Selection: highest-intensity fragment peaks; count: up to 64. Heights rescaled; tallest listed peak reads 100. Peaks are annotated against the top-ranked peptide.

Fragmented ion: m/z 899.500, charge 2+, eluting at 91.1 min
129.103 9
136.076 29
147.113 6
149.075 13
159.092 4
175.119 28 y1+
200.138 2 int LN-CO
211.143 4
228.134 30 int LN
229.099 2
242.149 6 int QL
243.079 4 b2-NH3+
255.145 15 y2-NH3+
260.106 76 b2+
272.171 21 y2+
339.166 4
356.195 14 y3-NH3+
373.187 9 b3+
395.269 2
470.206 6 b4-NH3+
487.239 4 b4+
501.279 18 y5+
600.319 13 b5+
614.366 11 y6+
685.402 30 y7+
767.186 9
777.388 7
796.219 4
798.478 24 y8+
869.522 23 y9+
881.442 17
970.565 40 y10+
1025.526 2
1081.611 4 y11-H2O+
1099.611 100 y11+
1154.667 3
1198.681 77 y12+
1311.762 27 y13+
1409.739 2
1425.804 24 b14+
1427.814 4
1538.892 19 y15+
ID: MQLNLVETALALGATPR
Estimated probability: 0.99
Elemental formula: C78H136N22O24S
Explained intensity: 84%
Backbone bonds with an ion: 14 of 16
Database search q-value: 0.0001
Protein's organism: Arabidopsis thaliana
Neutral mass: 1796.985 Da

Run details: Sample from Arabidopsis thaliana. Recorded for this sample: strain: Col-0; material: roots; treatment: naphthyl acetic acid; dose: 5 µM; time: 3 days after treatment (17 days growth); medium: 0.3x Murashige and Skoog, 1% sucrose, liquid; extract: anti-GFP co-immunoprecipitation of crosslinked microsomes. Peptides were produced with trypsin as the protease. Mass spectrometer used: Q Exactive.